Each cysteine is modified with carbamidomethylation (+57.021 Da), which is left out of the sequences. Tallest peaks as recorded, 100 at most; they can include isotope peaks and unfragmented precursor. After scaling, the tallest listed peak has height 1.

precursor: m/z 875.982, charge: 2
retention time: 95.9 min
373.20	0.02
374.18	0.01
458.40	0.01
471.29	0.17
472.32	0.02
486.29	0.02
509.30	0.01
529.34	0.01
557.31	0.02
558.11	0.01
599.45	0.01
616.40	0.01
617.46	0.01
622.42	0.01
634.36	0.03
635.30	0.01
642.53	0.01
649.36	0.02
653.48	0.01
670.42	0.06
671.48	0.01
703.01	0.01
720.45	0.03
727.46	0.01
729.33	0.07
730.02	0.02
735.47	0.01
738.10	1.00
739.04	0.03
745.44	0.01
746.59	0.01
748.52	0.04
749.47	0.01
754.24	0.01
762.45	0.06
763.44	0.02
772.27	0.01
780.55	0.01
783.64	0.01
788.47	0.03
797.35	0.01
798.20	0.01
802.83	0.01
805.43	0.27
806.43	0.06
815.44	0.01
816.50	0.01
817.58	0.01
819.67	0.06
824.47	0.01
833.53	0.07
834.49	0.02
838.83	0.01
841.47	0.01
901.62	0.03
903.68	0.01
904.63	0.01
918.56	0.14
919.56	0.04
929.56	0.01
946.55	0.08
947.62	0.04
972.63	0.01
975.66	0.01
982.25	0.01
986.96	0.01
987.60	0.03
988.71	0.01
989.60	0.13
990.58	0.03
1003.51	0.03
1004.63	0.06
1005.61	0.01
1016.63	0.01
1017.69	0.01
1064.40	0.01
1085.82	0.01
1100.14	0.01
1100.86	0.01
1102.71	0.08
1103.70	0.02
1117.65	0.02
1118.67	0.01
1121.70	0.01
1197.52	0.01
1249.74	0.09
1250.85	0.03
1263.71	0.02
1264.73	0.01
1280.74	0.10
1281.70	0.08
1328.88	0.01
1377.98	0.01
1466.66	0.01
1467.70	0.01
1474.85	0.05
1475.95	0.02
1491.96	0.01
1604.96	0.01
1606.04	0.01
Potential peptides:
1) IYPQFLALGNYPLNK	almost certain, 99%
Elemental formula: C85H127N19O21 | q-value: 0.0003 | From protein: Uncharacterized protein (mhp487, Q600G8) | Taxon: Mesomycoplasma hyopneumoniae
Interpreted peaks: 738.10 (y13++), 805.43 (y7+), 471.29 (y4+), 918.56 (y8+), 989.60 (y9+), 1280.74 (b11+), 1249.74 (y11+), 946.55 (b8+), 1102.71 (y10+), 1281.70 (b11+ isotope), 833.53 (b7+), 762.45 (b6+), 806.43 (y7+ isotope), 819.67 (y14++), 1474.85 (y13+), 748.52 (y6+), 947.62 (b8+ isotope), 919.56 (y8+ isotope), 634.36 (y5+), 1250.85 (y11+ isotope), 990.58 (y9+ isotope), 1003.51 (b9+), 901.62 (y8-NH3+), 788.47 (y7-NH3+), 1263.71 (b11-NH3+), 1103.70 (y10+ isotope), 1117.65 (b10+), 1475.95 (y13+ isotope), 763.44 (b6+ isotope), 834.49 (b7+ isotope), 472.32 (y4+ isotope), 749.47 (y6+ isotope), 1118.67 (b10+ isotope), 635.30 (y5+ isotope), 1264.73 (b11-NH3+ isotope)

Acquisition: The study covers Mesomycoplasma hyopneumoniae 232 and Mycoplasma feriruminatoris. The sample: strain: 232; material: cells; medium: Hayflick medium without glucose with 0.5% sodium pyruvate; time: 48 h growth. Peptides were produced with trypsin as the protease. The fragmentation method was CID, and the measurements were made on LTQ Orbitrap Velos. The fragment scans are low resolution (about ±0.5 m/z).